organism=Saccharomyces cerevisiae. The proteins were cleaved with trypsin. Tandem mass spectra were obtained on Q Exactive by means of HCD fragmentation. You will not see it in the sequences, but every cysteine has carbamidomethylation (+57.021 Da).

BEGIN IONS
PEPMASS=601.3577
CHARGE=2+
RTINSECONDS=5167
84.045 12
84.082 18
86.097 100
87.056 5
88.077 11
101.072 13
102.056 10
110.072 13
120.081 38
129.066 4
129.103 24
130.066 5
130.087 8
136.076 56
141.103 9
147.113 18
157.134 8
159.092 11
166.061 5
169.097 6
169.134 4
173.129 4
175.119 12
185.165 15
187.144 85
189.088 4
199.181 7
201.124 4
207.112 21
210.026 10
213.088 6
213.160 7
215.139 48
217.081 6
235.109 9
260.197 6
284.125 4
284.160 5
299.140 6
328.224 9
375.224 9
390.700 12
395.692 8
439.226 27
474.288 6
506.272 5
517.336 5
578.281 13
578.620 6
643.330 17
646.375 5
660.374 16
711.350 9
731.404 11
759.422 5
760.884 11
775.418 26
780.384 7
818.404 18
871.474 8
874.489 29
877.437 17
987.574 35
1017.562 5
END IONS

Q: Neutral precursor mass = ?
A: 1200.701 Da, from (m/z − 1.00728) × 2.

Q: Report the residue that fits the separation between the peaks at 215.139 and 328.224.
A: For a gap of 113.085, the match is leucine or isoleucine (L/I), with residue mass 113.084.

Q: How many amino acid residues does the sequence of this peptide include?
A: 11 amino acid residues.

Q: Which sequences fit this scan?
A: TIIVEESGILK - 0.99

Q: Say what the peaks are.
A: y1 (147.113), y2 (260.197), y5 (517.336), y6 (646.375), y7 (775.418), y8 (874.489), y9 (987.574), b2 (215.139), b3 (328.224), y1-H2O (129.103), y1-NH3 (130.087), a2 (187.144), imm. E-H2O (84.045), imm. K-NH3 (84.082), imm. L/I (86.097), imm. E (102.056)

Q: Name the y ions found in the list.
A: y1, y2, y5, y6, y7, y8 and y9.

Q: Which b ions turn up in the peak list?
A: b2 and b3.

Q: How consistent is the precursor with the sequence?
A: m/z (calc) = 601.3556; error = +3.6 ppm.

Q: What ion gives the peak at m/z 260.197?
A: m/z 260.197 is identified as y2, representing the last 2 residues (LK), charge 1+.